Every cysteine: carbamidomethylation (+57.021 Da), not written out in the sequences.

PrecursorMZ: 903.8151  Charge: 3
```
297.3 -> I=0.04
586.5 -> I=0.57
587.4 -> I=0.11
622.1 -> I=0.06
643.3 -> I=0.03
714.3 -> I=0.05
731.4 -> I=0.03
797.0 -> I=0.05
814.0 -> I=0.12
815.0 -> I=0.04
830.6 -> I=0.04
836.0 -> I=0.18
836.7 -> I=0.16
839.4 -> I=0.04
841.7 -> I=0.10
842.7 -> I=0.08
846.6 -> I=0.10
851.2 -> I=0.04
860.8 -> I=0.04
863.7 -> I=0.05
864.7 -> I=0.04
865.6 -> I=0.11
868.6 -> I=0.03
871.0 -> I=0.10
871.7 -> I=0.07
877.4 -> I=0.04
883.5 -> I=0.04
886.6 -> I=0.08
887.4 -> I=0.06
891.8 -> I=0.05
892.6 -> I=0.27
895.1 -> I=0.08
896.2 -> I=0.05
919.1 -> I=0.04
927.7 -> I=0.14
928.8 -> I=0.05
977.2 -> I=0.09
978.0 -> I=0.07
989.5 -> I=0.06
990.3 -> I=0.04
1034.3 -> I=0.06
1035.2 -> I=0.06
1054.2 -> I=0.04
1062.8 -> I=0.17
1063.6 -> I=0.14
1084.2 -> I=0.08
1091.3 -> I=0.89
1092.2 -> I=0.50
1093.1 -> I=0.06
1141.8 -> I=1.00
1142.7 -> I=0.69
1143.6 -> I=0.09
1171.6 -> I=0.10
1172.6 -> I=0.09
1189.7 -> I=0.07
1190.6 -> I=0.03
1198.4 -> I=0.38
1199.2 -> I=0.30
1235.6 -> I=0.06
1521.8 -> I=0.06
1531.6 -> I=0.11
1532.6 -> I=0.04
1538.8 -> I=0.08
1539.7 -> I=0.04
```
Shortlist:
* VSQLTGGNVQVAQGGAAPPLTMDTIKR (confidence 99%)
Molecular formula: C115H197N35O38S | Mass error: -1.7 ppm | Bonds covered: 13 of 26 | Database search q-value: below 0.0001 | Stretches of unproven order: A12-Q13, G14-A17, P18-R27
Fragment assignments:
* 586.5 = y10²⁺ or b6
* 643.3 = b7
* 714.3 = y14²⁺
* 814.0 = y16²⁺
* 836.0 = y25-H2O³⁺
* 839.4 = b9-NH3
* 841.7 = y25³⁺
* 863.7 = y17²⁺
* 871.0 = y26³⁺
* 927.7 = y18²⁺
* 977.2 = y19²⁺
* 1034.3 = y20²⁺
* 1062.8 = y21²⁺
* 1091.3 = y22²⁺
* 1141.8 = y23²⁺
* 1171.6 = y10
* 1172.6 = y10+i
* 1198.4 = y24²⁺
* 1538.8 = b17
* 1539.7 = b17+i

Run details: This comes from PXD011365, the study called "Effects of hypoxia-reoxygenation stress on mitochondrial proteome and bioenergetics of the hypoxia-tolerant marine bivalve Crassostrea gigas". The sample originates from Magallana gigas. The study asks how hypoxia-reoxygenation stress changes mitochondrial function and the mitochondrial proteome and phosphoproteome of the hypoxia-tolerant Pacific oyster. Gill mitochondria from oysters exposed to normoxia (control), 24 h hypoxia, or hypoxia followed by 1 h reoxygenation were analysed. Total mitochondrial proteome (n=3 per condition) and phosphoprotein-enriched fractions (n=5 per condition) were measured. Recorded for this sample: material: gill mitochondria; extract: phosphoprotein-enriched mitochondrial proteins. The protein sample was treated with trypsin for digestion. Fragments were measured at unit resolution, so match them within 0.5 m/z.